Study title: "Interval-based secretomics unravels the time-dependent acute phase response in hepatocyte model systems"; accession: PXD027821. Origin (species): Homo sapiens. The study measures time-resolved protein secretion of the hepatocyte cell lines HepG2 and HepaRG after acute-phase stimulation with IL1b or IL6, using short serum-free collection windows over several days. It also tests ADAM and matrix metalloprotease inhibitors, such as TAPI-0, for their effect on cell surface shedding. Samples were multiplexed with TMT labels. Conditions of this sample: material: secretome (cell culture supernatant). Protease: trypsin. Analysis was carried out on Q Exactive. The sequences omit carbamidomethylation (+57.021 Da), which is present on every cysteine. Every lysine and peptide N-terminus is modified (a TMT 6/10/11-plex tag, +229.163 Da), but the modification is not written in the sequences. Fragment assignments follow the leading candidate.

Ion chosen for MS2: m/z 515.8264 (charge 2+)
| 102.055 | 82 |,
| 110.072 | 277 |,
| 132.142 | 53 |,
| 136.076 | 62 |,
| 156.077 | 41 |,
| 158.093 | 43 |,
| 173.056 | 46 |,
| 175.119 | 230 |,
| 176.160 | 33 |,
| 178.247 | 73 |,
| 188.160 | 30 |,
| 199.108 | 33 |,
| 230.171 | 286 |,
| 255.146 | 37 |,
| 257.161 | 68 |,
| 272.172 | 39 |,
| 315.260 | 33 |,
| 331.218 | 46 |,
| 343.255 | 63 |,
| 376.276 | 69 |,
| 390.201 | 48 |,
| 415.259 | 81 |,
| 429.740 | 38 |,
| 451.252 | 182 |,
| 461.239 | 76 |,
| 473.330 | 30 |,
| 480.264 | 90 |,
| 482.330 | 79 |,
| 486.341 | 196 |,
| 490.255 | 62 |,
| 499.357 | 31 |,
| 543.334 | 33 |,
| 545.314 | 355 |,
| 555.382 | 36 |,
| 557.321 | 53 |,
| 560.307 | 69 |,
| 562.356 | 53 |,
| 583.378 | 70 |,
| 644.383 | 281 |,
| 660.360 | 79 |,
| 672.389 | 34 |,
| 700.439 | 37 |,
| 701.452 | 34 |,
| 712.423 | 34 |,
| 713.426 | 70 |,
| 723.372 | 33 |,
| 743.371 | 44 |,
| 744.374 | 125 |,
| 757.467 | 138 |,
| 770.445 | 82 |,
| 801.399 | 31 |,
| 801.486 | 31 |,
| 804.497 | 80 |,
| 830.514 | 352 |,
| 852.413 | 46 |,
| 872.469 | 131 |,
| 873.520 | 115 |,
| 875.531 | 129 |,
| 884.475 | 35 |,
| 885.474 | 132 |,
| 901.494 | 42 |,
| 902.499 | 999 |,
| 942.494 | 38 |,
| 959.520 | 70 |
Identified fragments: 158.093 (y(1)-NH3) | 175.119 (y(1)) | 230.171 (intact tag) | 257.161 (y(2)-NH3) | 331.218 (b(1)) | 486.341 (y(4)) | 545.314 (b(3)) | 644.383 (b(4)) | 700.439 (y(6)) | 757.467 (b(5))
Peptide call: TVDVIVR
Certainty: near certain, 98%
PTMs: only the fixed ones | Explained intensity: 26% | Bond coverage: 5 of 6 | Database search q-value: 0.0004 | Protein's organism: Homo sapiens | Neutral mass: 1029.638 Da | Order not shown by the fragments: V2-D3